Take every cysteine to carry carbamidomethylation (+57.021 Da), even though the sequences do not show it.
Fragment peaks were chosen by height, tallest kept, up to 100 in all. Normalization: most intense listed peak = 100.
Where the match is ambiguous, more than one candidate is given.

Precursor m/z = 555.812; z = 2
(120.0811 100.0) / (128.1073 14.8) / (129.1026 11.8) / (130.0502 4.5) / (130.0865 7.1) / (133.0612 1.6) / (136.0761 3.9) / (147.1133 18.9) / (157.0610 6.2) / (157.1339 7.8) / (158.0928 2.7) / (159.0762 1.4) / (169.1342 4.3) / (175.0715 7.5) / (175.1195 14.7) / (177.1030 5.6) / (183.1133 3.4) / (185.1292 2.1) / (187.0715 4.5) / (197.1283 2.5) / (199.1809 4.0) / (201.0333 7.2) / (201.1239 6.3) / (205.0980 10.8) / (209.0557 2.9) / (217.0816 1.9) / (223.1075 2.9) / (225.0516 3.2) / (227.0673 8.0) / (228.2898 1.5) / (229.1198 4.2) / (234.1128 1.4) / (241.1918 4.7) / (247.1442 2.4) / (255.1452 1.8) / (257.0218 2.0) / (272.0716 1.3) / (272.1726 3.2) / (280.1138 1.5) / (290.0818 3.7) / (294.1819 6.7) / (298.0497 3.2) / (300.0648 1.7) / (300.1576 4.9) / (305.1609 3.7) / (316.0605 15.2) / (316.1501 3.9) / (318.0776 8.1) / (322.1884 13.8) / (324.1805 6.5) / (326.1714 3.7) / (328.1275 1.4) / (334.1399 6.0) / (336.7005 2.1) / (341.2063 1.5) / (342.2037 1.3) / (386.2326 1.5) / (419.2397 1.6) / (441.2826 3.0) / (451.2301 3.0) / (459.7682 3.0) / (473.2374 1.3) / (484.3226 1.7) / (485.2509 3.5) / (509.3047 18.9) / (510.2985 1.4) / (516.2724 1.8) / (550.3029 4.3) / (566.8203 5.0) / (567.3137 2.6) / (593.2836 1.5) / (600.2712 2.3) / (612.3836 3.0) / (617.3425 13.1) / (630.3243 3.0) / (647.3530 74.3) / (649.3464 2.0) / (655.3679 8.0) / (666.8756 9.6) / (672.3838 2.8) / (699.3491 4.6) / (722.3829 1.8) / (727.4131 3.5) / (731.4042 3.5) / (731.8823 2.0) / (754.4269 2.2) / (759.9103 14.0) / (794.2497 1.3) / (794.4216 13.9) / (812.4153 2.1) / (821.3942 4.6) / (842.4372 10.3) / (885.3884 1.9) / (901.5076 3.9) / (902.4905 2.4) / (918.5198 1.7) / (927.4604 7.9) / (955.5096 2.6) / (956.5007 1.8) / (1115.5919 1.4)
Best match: [+42.0106]-LLDDQVLPR [0.40]; else none of these [0.60]
Matched peaks: 175.1195 y1 | 272.1726 y2 | 484.3226 y4 | 612.3836 y5 | 727.4131 y6 | 842.4372 y7 | 158.0928 y1-NH3 | 255.1452 y2-NH3 | 128.1073 a1 | 241.1918 a2

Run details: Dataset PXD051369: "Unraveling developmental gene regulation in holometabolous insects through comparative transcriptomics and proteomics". This sample is of Bombyx mori origin. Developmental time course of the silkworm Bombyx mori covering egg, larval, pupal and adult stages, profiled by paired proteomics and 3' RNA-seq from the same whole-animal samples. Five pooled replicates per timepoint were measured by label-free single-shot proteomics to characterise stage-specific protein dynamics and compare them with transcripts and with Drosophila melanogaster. The sample: material: whole animal; time: pupa, day 3 post-pupation; stage: pupa. The peptides result from digestion with trypsin. Instrument: Orbitrap Exploris 480 (fragmentation by HCD).